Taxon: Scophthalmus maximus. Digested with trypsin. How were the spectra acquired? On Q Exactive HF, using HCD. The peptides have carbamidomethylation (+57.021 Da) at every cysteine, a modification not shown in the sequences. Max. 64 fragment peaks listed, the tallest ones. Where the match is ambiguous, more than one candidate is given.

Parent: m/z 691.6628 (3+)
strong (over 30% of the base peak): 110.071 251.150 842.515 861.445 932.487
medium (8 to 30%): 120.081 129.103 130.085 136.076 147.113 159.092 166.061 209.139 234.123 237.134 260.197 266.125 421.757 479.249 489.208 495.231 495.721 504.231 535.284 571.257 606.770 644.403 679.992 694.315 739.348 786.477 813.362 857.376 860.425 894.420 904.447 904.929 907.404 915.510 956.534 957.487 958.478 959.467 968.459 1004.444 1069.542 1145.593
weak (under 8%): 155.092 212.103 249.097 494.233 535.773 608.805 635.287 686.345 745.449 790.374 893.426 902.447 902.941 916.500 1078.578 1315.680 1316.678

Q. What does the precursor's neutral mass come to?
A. With 1.00728 as the proton mass, (m/z − 1.00728) × 3 = 2071.967 Da.

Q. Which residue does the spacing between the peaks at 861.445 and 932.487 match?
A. The step is 71.042; alanine (A) has residue mass 71.037 and matches it.

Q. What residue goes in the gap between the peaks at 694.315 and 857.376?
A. It works out to 163.061, which fits tyrosine (Y) (residue mass 163.063).

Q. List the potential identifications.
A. HQEVAEYFHAGLENMGLK
Assignment confidence: fairly confident, 90%

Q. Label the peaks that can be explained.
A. [(110.07, "immonium H"), (932.49, "y9"), (861.45, "y8"), (136.08, "immonium Y"), (147.11, "y1"), (266.13, "b2"), (1004.44, "b8"), (120.08, "immonium F"), (857.38, "b7"), (571.26, "b9^2+"), (129.10, "y1-H2O"), (1069.54, "y10"), (904.45, "y16^2+"), (694.32, "b6"), (260.20, "y2"), (535.28, "y10^2+"), (130.09, "y1-NH3"), (813.36, "b14^2+"), (606.77, "b10^2+"), (907.40, "b16^2+"), (968.46, "y17^2+"), (959.47, "y17-H2O^2+"), (249.10, "b2-NH3"), (635.29, "b11^2+"), (608.81, "y11^2+"), (790.37, "y14^2+"), (494.23, "b4")]
Probably mixed in: IHPNYNPGTYENDIALLK, charge 3, m/z 691.36; its peaks: b2 251.15, b6 739.35, b8 893.43, y8 915.51, y9 1078.58